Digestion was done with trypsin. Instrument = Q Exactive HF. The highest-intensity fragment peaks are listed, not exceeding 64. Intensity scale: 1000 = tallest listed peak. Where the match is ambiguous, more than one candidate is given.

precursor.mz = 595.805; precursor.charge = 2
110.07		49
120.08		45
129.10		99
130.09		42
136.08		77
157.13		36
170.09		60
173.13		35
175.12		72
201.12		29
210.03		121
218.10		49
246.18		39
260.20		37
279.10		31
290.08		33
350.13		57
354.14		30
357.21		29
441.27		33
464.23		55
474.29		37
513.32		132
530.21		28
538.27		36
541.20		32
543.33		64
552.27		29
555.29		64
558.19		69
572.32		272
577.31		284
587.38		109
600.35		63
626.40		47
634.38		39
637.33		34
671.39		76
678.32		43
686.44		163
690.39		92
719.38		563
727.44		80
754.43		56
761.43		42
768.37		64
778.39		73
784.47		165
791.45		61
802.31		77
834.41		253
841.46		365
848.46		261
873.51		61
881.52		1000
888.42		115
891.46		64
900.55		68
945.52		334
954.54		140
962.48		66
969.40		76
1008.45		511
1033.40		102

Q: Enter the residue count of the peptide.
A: 11 residues long.

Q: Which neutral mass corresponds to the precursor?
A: 1189.595 Da, from (m/z − 1.00728) × 2.

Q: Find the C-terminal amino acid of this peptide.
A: R (arginine).

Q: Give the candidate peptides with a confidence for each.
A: {"NMPGTIIAM(+15.99)AR": 0.99}

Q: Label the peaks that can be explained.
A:
175.12  y1
218.10  a2
464.23  y4
513.32  y5-64
577.31  y5
626.40  y6-64
690.39  y6
784.47  y8-64
791.45  y7
848.46  y8
881.52  y9-64
945.52  y9

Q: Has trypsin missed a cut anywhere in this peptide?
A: None present.

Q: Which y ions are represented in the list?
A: y1, y4, y5, y6, y7, y8 and y9.

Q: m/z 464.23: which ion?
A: For m/z 464.23, the assignment is y4: the last 4 residues (AMAR), charge 1+.

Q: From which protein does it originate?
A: dihydroxy-acid dehydratase (PPAR00522_LOCUS10829, A0A7S0YG48, Polytomella parva), residues 167 to 177.